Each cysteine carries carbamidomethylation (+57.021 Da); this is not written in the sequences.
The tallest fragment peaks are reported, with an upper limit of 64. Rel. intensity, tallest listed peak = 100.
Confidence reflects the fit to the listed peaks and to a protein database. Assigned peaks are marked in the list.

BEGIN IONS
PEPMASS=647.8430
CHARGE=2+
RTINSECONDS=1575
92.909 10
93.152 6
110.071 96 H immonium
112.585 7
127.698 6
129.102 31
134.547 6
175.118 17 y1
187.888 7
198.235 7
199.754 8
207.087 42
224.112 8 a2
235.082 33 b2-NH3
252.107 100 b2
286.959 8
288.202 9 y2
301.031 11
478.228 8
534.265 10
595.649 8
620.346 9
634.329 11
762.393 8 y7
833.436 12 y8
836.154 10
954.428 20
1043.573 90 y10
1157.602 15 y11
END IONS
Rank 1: HNPLASSTAQLR - strong, 90%
Modified residues: none
Molecular formula: C54H91N19O18
Theoretical neutral mass: 1293.6789 Da
Precursor mass error: -5.8 ppm
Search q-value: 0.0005
Protein: Arsenosugar biosynthesis radical SAM protein ArsS-like C-terminal domain-containing protein (NITMOv2_4158, A0A0K2GHU4)
Species: Nitrospira moscoviensis
Order not shown by the fragments: P3-L4, S6-Q10

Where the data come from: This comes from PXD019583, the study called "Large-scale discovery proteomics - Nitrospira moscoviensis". The sample is from Nitrospira moscoviensis. Sample details: run type: fraction series; strain: M-1; genome: NZ_CP011801.1; material: cells; medium: NOB mineral salts medium with nitrite; setting: membrane bioreactor, steady state; extract: soluble protein fraction, high pH reversed-phase fractionated; fraction: high pH fraction 4. Digestion enzyme: trypsin. MS used: Q Exactive.